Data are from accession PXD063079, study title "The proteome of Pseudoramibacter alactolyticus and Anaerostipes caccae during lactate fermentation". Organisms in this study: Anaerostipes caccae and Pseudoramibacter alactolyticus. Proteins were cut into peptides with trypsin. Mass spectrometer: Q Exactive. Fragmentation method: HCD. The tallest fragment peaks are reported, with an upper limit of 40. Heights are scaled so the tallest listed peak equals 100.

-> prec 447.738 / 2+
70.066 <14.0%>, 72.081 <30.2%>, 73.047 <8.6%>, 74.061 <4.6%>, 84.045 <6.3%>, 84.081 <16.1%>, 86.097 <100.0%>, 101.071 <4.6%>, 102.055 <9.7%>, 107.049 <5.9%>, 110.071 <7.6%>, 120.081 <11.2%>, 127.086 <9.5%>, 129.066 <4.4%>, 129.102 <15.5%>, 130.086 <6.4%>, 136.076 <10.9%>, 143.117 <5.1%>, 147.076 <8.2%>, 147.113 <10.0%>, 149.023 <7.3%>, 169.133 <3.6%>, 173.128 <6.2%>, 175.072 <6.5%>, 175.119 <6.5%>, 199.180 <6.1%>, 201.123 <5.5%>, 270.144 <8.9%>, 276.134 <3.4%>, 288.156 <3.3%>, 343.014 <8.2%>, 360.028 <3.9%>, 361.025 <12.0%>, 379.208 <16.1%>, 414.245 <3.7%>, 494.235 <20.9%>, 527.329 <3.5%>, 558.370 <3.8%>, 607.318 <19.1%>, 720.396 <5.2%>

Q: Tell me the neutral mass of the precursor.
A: 893.461 Da, i.e. (m/z − 1.00728) × 2.

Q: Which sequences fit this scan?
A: SSLIDFGR
ID confidence: 99%
Other candidates: -

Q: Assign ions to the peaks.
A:
86.097 → immonium L/I
494.235 → y4+
607.318 → y5+
379.208 → y3+
120.081 → immonium F
270.144 → b3-H2O+
147.076 → a2+
175.119 → y1+
175.072 → b2+
173.128 → SL-CO internal
201.123 → SL internal
720.396 → y6+
288.156 → b3+